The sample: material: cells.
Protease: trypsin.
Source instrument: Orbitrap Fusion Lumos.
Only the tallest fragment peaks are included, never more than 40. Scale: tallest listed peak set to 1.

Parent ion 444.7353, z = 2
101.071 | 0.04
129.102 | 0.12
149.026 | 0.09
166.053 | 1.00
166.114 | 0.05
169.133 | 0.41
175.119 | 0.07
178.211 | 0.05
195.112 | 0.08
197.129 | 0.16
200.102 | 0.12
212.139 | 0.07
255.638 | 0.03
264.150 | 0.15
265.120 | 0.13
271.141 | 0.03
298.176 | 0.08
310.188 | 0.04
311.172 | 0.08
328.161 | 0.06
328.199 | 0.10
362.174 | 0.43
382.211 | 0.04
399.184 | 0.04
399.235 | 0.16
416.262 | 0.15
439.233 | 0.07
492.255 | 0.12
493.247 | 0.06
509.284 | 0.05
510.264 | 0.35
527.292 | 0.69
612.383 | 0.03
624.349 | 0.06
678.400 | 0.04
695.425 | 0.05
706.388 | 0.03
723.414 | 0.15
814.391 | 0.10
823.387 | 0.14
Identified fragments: {"Q immonium": 101.071, "y1+": 166.053, "internal-PV-CO": 169.133, "internal-PV": 197.129, "internal-AQ": 200.102, "b5-NH3++": 255.638, "b5++": 264.150, "y2+": 265.120, "internal-AQA": 271.141, "y3-CH4SO+": 298.176, "b3-H2O+": 310.188, "b3-NH3+": 311.172, "internal-QAQ": 328.161, "b3+": 328.199, "y3+": 362.174, "b4-NH3+": 382.211, "b4+": 399.235, "b5-H2O+": 509.284, "b5-NH3+": 510.264, "b5+": 527.292, "b6+": 624.349, "b7-NH3+": 706.388, "b7+": 723.414}
Likeliest peptide: KAQAQPVM[+15.9949] - high, 99%
Molecular formula: C37H65N11O12S | Mass error: +2.9 ppm | Bond coverage: 5 of 7 | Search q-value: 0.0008 | Precursor neutral mass: 887.456 Da | Order not fixed by the main ion series: K1-Q3